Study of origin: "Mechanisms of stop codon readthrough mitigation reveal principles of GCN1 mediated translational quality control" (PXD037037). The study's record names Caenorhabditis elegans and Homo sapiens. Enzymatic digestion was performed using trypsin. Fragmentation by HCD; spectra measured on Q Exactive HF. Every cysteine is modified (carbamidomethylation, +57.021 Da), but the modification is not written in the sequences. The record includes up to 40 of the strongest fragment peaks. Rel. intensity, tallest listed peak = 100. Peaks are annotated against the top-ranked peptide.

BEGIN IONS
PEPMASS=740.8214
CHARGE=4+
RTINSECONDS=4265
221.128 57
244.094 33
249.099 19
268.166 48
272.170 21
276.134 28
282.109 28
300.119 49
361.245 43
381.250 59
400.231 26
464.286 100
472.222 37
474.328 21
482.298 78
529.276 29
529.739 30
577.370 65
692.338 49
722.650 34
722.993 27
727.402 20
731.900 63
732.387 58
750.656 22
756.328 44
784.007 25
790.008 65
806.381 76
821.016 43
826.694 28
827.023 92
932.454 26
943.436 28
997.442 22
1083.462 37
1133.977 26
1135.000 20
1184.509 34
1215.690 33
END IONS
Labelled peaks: 272.170 y2; 400.231 y3; 529.276 y4; 692.338 y5; 806.381 y6; 943.436 y7; 472.222 y7^2; 529.739 y8^2; 997.442 y16^2; 1083.462 y18^2; 722.650 y18^3; 1133.977 y19^2; 756.328 y19^3; 1184.509 y20^2; 790.008 y20^3; 300.119 b3-H2O
Match: ESTFQTTGDVDRYETGDDHNYEQPR (prob. 90%)
Modified residues: none; Calculated mass: 2959.2493 Da; Precursor mass error: +2.4 ppm; Intensity explained: 37%; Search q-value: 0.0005; Residues the ladder does not order: E1-Q5, G8-D9, V10-D17, P24-R25